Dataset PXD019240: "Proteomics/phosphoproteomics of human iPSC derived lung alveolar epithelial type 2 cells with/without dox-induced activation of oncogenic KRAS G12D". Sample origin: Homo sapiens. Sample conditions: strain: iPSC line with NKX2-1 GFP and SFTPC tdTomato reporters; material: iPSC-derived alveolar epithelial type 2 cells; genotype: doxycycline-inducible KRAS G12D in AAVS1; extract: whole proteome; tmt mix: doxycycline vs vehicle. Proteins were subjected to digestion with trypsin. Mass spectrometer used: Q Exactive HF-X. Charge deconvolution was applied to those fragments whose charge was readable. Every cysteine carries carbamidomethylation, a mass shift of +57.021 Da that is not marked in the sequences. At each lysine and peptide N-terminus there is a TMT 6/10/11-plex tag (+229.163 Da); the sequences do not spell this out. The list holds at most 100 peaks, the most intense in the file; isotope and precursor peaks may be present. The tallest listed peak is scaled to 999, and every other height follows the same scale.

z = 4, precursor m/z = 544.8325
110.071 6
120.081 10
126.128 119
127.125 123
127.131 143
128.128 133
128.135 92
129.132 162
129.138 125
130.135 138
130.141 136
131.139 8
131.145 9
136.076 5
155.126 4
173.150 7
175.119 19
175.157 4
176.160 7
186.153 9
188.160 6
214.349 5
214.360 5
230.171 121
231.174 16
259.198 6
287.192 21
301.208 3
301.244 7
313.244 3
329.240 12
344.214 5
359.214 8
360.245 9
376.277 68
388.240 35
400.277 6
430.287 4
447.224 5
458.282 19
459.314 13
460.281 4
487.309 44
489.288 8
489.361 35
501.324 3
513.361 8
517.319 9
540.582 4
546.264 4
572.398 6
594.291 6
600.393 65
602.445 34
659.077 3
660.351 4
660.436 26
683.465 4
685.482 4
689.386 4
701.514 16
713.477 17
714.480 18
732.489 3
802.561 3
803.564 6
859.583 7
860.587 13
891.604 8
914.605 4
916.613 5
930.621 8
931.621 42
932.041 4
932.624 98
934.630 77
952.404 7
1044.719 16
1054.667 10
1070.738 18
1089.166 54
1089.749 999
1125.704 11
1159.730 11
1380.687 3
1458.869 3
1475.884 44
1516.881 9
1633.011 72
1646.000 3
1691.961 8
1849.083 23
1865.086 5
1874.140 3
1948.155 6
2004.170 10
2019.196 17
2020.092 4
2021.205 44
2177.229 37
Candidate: VMAGTLKLEDKQR
Est. probability: 90%
Error: -0.4 ppm
Bonds covered: 9 of 12
From protein: Pescadillo homolog (PES1, O00541)
Location: 511-523
Order not fixed by the main ion series: G4-T5, L6-K7, L8-E9
Peak identities: 126.13 reporter ion; 127.13 reporter ion; 127.13 reporter ion; 128.13 reporter ion; 128.14 reporter ion; 129.13 reporter ion; 129.14 reporter ion; 130.14 reporter ion; 130.14 reporter ion; 131.14 reporter ion; 131.15 reporter ion; 175.12 y1; 230.17 intact tag; 231.17 intact tag M+1; 301.24 a1; 329.24 b1; 388.24 y4^2; 460.28 b2; 540.58 precursor-NH3^4; 660.44 y3; 689.39 b5; 1159.73 b7; 1516.88 b10; 1646.00 y10; 1874.14 b11